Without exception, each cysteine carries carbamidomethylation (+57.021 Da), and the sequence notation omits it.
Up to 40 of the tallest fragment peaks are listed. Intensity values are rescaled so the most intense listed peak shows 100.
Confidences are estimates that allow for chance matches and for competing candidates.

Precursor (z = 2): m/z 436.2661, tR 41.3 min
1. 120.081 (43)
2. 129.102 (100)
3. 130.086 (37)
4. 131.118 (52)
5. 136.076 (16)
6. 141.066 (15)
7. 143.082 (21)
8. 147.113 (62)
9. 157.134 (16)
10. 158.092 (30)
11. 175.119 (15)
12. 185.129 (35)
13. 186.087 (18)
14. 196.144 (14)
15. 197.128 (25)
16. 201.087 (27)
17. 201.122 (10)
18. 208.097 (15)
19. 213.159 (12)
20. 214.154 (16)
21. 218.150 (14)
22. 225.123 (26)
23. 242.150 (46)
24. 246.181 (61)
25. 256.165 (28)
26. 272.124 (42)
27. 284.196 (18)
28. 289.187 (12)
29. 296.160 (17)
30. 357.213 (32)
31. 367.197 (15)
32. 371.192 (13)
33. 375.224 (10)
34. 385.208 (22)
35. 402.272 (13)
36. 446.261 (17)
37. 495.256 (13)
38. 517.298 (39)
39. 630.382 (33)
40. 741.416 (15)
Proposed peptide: IQIAAEVK
Match confidence: 0.99
Competing matches: nothing close
Mods: none
Formula: C39H70N10O12
Calculated mass: 870.5175 Da
Precursor error: +0.2 ppm
Organism: Treponema denticola
Order not shown by the fragments: I1-Q2
Fragment matches:
  129.102 y1-H2O
  130.086 y1-NH3
  147.113 y1
  214.154 a2
  225.123 b2-NH3
  242.150 b2
  246.181 y2
  256.165 int IAA
  272.124 int AAE
  357.213 y3-H2O
  371.192 int AAEV
  375.224 y3
  385.208 int IAAE
  446.261 y4
  517.298 y5
  630.382 y6
  741.416 y7-NH3

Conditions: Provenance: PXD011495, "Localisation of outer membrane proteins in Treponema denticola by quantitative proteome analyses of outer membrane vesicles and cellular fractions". organism=Treponema denticola ATCC 35405. Recorded for this sample: strain: ATCC 35405. Proteolysis was carried out with trypsin. Source instrument: Q Exactive.